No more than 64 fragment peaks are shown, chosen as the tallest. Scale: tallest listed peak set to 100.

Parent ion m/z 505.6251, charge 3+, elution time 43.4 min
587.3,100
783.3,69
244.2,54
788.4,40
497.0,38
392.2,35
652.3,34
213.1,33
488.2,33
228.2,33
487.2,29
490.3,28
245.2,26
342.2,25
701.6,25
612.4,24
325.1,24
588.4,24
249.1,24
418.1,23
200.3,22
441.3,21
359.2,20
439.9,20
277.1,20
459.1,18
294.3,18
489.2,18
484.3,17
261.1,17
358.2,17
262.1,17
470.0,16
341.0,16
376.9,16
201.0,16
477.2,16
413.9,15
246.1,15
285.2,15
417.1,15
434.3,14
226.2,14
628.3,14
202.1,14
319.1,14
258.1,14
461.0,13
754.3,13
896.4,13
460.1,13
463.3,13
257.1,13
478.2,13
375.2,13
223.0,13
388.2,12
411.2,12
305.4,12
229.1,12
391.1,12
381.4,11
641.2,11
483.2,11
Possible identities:
1. VILGSSAVSNPPFVK	high, 99%
Modified residues: none; Formula: C70H115N17O20; Precursor mass error: +2.0 ppm; Intensity explained: 22%; Bonds covered: 5 of 14; Source protein: 1-(5-phosphoribosyl)-5-[(5-phosphoribosylamino)methylideneamino] imidazole-4-carboxamide isomerase (hisA, O35006); Observed mass: 1513.853 Da
Identified fragments: b2 = 213.1; y2-18 = 228.2; y4 = 490.3; y5 = 587.3; y5 isotope = 588.4; b7 = 628.3; y13^2+ = 652.3; y7 = 788.4

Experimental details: The sample was sourced from Bacillus subtilis subsp. subtilis NCIB 3610 = ATCC 6051 = DSM 10. Experimental condition: strain: NCIB 3610; material: pellicle biofilm cells; time: 28 h. Digest: trypsin. Fragmentation technique: HCD. Fragment m/z values are accurate only to about 0.5.